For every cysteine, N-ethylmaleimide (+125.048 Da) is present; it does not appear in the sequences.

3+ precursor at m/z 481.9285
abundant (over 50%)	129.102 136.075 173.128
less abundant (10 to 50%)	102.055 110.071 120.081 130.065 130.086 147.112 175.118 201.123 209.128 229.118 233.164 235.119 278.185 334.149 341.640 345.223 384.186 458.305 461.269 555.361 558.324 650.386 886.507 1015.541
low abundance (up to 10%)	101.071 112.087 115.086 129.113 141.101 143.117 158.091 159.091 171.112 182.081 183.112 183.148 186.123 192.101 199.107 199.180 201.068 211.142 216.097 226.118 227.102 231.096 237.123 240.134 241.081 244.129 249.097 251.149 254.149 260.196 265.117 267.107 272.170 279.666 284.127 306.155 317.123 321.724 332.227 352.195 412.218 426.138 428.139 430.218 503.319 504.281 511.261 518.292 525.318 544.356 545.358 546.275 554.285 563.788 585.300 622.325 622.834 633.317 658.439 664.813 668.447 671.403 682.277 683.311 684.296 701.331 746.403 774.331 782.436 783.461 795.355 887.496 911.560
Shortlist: {"SLVEESQLPEGKK": "very high"}
Formula: C62H106N16O23; Calculated mass: 1442.7617 Da; Precursor mass error: +1.4 ppm; Backbone bonds with an ion: 8 of 12; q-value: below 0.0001; Measured neutral mass: 1442.764 Da; Stretches of unproven order: S1-L2, V3-E4, S6-Q7, G11-K12
Peak labels:
  129.102 y1-H2O
  173.128 a2
  201.123 b2
  558.324 y5
  147.112 y1
  130.086 y1-NH3
  461.269 y4
  102.055 immonium E
  1015.541 y9
  886.507 y8
  671.403 y6
  412.218 PEGK internal
  563.788 y10-H2O^2
  183.112 b2-H2O
  622.325 y11^2
  101.071 immonium Q
  332.227 y3
  279.666 y5^2
  782.436 y7-NH3
Probably co-isolated: GKEHDDIFDKLK [z=3] - b2 186.123, y2 260.196, y4 503.319, y5 650.386, b6 682.277, b7 795.355

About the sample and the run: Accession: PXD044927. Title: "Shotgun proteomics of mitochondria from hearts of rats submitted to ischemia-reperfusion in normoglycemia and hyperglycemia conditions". The sample was obtained from Rattus norvegicus. Conditions of this sample: material: cardiac mitochondria; treatment: ex vivo ischemia-reperfusion; medium: hyperglycemic Krebs-Henseleit buffer. Proteolytic enzyme: trypsin. Instrument used: Q Exactive HF.